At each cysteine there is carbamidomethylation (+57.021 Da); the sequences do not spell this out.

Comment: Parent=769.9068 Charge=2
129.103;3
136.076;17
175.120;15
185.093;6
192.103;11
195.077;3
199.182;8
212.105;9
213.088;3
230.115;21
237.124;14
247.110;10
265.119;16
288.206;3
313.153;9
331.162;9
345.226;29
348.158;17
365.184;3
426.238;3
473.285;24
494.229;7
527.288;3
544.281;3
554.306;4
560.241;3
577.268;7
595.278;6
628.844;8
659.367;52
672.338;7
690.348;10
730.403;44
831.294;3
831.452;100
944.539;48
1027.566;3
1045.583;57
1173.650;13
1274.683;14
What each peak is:
y1 175.12
y2 288.21
y3 345.23
y4 473.29
y5 659.37
y6 730.40
y7 831.45
y8 944.54
y9 1045.58
y10 1173.65
y11 1274.68
b2 265.12
b4 494.23
b5 595.28
y9-H2O 1027.57
y11-H2O++ 628.84
b2-H2O 247.11
b3-H2O 348.16
b5-H2O 577.27
b6-H2O 690.35
a2 237.12
int(TQ-H2O) 212.11
int(TQ) 230.12
int(TTQ-H2O) 313.15
int(TTQ) 331.16
imm Y 136.08
Call: YTTQTLTAWQGLR [high, 99%]
Formula: C69H107N19O21
Monoisotopic mass: 1537.7889 Da
Mass error: +6.6 ppm
Bonds covered: 11 of 12
Taxon: Homo sapiens
Observed mass: 1537.799 Da
Residues the ladder does not order: Y1-T2

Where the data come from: The specimen is from Homo sapiens. The spectra were recorded with HCD fragmentation.